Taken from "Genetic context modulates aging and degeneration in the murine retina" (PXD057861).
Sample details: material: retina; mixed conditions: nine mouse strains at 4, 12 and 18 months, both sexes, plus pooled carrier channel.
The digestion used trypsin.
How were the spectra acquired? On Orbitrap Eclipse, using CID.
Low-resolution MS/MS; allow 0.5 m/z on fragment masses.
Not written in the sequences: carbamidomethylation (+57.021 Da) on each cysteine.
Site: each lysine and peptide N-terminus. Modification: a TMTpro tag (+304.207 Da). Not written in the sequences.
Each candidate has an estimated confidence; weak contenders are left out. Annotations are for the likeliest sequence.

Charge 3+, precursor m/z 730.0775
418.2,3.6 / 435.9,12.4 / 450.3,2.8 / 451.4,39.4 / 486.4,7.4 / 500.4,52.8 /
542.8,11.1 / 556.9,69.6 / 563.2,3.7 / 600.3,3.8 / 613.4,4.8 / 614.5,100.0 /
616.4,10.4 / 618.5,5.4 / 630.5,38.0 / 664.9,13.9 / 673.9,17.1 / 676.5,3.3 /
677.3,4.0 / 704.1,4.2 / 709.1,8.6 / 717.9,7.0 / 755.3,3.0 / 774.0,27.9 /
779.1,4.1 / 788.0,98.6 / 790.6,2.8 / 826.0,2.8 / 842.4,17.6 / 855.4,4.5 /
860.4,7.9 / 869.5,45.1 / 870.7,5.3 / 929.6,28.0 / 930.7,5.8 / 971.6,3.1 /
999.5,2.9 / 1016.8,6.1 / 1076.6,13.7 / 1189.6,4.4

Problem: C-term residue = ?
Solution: It is lysine (K).

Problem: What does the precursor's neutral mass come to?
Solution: (m/z − 1.00728) × 3 = 2187.211 Da.

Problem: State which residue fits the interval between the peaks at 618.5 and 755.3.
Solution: With a residue mass of 137.1, histidine (H) matches the gap of 136.8.

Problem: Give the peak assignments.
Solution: 418.2 = b1, 435.9 = b5^2+, 451.4 = y1, 500.4 = b6^2+, 556.9 = b7^2+, 614.5 = y2, 618.5 = b3, 630.5 = b8^2+, 664.9 = b9-18^2+, 673.9 = b9^2+, 755.3 = b4, 779.1 = b11-18^2+, 788.0 = b11^2+, 842.4 = y4, 869.5 = b12^2+, 929.6 = y5, 930.7 = y5 isotope, 999.5 = b6, 1076.6 = y6, 1189.6 = y7

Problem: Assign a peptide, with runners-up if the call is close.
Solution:
1. LISHDELFSDIYK - 99%

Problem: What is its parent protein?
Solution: Translationally-controlled tumor protein (Tpt1, P63028), residues 7 to 19.

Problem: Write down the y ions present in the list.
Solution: y1, y2, y4, y5, y6 and y7.